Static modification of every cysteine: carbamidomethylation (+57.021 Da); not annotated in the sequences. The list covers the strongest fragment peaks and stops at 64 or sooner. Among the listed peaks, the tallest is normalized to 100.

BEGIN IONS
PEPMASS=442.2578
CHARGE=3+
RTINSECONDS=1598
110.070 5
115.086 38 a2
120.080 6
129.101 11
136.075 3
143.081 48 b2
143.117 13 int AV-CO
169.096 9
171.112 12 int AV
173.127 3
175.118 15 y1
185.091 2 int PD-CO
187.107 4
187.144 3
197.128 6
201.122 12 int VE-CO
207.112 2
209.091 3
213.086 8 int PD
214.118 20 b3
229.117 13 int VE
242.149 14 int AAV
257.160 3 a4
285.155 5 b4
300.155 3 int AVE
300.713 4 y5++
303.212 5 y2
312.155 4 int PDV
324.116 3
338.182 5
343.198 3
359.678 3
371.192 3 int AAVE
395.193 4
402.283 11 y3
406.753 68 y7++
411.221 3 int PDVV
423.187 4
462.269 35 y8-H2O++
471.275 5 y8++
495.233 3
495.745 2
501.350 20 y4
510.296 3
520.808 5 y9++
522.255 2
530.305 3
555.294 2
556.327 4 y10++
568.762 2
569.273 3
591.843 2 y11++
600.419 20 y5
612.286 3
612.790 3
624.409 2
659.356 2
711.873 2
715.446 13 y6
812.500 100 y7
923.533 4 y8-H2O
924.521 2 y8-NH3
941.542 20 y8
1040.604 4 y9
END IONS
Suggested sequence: AAAAVEPDVVVKR (99%)
Calculated monoisotopic mass: 1323.7510 Da
Error: +0.4 ppm
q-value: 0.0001
Protein: Selenoprotein S (SELENOS, Q9BQE4)
Location: 66-78
Species: Homo sapiens
Residues whose order the peaks leave open: none

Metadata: Source species: Homo sapiens. The study asks whether N-terminal cysteine proteins are acetylated by NatA or oxidised by the oxygen-sensing enzyme ADO. Here, FLAG-tagged JunB was immunoprecipitated from ADO knockout HAP1 cells treated with control siRNA or siRNA against NAA10 or NAA20, with two biological replicates each. The JunB N-terminal acetylation status was then determined by LC-MS/MS. Sample conditions: strain: HAP1; material: cells; genotype: ADO knockout, transfected with JUNB-FLAG plasmid; health: chronic myelogenous leukemia derived cell line; treatment: non-targeting control siRNA; dose: 25 nM siRNA; medium: IMDM; extract: JUNB-FLAG immunoprecipitation (Flag-Trap), Arg-C digest. Spectra were recorded on Orbitrap Eclipse using HCD fragmentation.